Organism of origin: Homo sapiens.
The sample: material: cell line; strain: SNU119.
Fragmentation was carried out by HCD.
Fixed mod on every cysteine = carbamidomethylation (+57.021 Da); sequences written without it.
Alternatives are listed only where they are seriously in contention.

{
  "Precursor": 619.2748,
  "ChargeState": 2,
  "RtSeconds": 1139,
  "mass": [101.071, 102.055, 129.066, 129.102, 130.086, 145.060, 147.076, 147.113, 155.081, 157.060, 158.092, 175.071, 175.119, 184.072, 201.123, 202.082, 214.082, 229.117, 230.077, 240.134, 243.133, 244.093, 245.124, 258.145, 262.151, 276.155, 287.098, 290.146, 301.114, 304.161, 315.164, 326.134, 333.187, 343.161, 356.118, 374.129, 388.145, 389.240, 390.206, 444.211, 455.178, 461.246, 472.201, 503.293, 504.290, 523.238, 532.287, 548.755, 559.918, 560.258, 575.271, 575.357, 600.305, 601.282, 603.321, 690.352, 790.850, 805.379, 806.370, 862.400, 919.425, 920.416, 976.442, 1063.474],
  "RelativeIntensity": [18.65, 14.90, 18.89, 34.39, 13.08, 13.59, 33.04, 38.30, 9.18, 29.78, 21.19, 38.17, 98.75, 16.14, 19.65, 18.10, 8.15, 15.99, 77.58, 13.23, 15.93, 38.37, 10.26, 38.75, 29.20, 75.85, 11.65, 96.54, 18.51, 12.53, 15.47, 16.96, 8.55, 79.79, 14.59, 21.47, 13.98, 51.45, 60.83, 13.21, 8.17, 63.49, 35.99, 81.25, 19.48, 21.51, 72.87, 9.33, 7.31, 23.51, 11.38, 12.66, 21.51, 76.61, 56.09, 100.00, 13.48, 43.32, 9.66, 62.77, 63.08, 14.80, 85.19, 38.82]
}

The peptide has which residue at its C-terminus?
That is arginine (R).

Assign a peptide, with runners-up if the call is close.
- SSSGGGDSAAAGASR (very high)

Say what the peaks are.
mz,ion
175.119,y1
262.151,y2
333.187,y3
390.206,y4
461.246,y5
532.287,y6
603.321,y7
690.352,y8
805.379,y9
862.400,y10
919.425,y11
976.442,y12
1063.474,y13
175.071,b2
158.092,y1-NH3
245.124,y2-NH3
523.238,y13-H2O²⁺
157.060,b2-H2O
244.093,b3-H2O
301.114,b4-H2O
147.076,a2
101.071,internal AG-CO
129.066,internal AG
145.060,internal SG
184.072,internal SGG-H2O
202.082,internal SGG
230.077,internal GGD
287.098,internal GGGD

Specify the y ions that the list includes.
y1, y2, y3, y4, y5, y6, y7, y8, y9, y10, y11, y12 and y13.

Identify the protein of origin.
Glycine dehydrogenase (decarboxylating), mitochondrial (GLDC, P23378), residues 37 to 51.